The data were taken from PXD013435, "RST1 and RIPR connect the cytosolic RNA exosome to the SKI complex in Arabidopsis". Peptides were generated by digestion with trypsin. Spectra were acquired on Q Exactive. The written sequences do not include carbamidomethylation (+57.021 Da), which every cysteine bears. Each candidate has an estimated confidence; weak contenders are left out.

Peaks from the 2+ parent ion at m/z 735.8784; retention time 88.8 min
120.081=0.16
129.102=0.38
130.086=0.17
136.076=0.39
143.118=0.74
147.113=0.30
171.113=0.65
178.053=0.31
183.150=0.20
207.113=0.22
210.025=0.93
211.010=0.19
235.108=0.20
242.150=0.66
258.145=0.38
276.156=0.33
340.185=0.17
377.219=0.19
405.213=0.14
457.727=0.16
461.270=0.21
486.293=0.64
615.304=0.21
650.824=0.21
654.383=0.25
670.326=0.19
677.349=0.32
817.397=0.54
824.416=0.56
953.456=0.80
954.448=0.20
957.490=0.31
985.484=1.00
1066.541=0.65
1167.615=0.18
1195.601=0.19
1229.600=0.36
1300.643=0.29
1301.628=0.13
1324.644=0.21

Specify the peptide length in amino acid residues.
It has 13 residues.

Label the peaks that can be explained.
mz,ion
147.113,y1
276.156,y2
461.270,y4
677.349,y6
824.416,y7
953.456,y8
1066.541,y9
1229.600,y10
615.304,y10++
1300.643,y11
650.824,y11++
171.113,b2
242.150,b3
405.213,b4
1195.601,b11
1324.644,b12
129.102,y1-H2O
130.086,y1-NH3
258.145,y2-H2O
143.118,a2
377.219,a4
207.113,internal AY-CO
235.108,internal AY
120.081,imm(F)
136.076,imm(Y)

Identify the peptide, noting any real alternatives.
GIAYLEFSEGKEK
Posterior probability: 99%
Runners-up: nothing close

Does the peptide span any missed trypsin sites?
1 altogether: after K11.

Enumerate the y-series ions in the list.
y1, y2, y4, y6, y7, y8, y9, y10 and y11.

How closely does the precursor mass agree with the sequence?
The m/z should be 735.8774 in theory, so the error is +1.4 ppm.